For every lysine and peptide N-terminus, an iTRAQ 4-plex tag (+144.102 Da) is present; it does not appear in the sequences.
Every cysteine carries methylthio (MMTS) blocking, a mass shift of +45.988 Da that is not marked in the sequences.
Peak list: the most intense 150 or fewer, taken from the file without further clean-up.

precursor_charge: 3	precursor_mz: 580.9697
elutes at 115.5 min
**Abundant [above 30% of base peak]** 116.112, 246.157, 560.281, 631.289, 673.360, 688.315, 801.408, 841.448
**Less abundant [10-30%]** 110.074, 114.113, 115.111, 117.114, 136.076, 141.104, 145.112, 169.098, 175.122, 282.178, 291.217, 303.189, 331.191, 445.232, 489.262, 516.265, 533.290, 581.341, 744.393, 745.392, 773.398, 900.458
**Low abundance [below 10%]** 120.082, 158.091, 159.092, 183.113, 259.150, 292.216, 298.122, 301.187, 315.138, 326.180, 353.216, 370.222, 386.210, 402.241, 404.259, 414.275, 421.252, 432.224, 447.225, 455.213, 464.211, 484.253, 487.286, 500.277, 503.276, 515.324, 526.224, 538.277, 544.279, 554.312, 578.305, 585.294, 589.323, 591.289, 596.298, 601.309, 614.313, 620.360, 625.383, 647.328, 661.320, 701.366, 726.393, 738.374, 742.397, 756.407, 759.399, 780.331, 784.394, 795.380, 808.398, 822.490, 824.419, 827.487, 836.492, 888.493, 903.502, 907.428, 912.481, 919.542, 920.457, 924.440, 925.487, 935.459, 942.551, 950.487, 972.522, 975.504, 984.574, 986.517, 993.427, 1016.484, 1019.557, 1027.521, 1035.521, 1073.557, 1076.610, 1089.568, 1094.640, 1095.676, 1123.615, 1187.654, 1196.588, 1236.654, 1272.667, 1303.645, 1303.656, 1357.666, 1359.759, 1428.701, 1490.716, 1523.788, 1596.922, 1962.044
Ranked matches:
1) WNADGLVPAIAQDAR (confident, 99%)
Modified residues: only the fixed ones
Formula: C74[13C]3H121N22[15N]O23
Theoretical neutral mass: 1739.9077 Da
Matched intensity: 55%
Bond coverage: 12 of 14
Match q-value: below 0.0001
Protein's organism: Acidithiobacillus ferrooxidans
Observed mass: 1739.887 Da
Order taken from the database: A11-D13
What each peak is: 114.113 tag reporter; 115.111 tag reporter; 116.112 tag reporter; 117.114 tag reporter; 141.104 internal PA-CO; 158.091 y_1-NH3; 159.092 imm(W); 169.098 internal PA; 175.122 y_1; 246.157 y_2; 282.178 internal PAI; 303.189 a_1; 331.191 b_1; 353.216 internal PAIA; 445.232 b_2; 516.265 b_3; 560.281 y_5; 631.289 b_4; 673.360 y_6; 688.315 b_5; 726.393 y_7-H2O; 744.393 y_7; 801.408 b_6; 824.419 y_8-NH3; 841.448 y_8; 900.458 b_7

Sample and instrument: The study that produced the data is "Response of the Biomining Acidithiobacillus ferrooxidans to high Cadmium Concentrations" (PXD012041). Origin (species): Acidithiobacillus ferrooxidans ATCC 53993. Conditions of this sample: strain: ATCC 53993; material: cells; itraq mix: control (114), adapted to 100 mM CdSO4 (115), 60 min shock in 75 mM CdSO4 (116). Digestion was done with trypsin. MS used: TripleTOF 5600.